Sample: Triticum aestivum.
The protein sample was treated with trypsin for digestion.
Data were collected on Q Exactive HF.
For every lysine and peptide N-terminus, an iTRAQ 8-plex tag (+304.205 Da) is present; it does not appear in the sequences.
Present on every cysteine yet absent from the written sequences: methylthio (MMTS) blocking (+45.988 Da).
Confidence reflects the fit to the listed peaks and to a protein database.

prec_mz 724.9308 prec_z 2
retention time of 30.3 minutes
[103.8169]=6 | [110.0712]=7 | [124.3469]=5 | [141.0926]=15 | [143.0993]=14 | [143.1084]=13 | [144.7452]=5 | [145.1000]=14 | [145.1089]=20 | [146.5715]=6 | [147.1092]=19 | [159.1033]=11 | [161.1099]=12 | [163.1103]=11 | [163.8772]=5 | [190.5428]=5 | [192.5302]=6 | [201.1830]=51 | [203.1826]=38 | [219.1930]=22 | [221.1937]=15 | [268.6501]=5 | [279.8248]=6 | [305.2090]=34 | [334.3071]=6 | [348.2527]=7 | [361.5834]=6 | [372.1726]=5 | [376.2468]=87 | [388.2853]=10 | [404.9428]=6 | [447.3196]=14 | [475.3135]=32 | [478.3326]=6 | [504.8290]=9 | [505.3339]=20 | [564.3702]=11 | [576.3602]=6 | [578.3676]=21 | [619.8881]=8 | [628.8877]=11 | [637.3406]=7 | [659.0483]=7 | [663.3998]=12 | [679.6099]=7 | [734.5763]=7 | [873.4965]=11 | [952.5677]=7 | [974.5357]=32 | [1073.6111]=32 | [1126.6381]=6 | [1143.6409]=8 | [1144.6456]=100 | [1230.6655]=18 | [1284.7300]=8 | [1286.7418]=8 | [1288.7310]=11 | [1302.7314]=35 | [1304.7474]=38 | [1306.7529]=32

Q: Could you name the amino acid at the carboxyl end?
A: S, serine.

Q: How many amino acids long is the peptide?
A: 8 residues long.

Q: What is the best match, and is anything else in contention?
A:
1) AVTKFTSS, probability 95%

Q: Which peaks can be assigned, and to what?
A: 376.2468 b1; 305.2090 whole tag; 974.5357 y6; 475.3135 b2; 1073.6111 y7; 578.3676 b5++; 447.3196 a2; 663.3998 b7-H2O++; 873.4965 y5; 628.8877 b6++; 504.8290 b4++; 619.8881 b6-H2O++; 348.2527 a1; 576.3602 b3

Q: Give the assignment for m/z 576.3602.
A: m/z 576.3602 = b3; the first 3 residues (AVT), charge 1+.

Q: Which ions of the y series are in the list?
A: y5, y6 and y7.

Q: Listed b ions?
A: b1, b2, b3, b4, b5 and b6.

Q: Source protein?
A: Histone H2B.2 (P05621), residues 143 to 150; it is shared, with other genes numbering 75.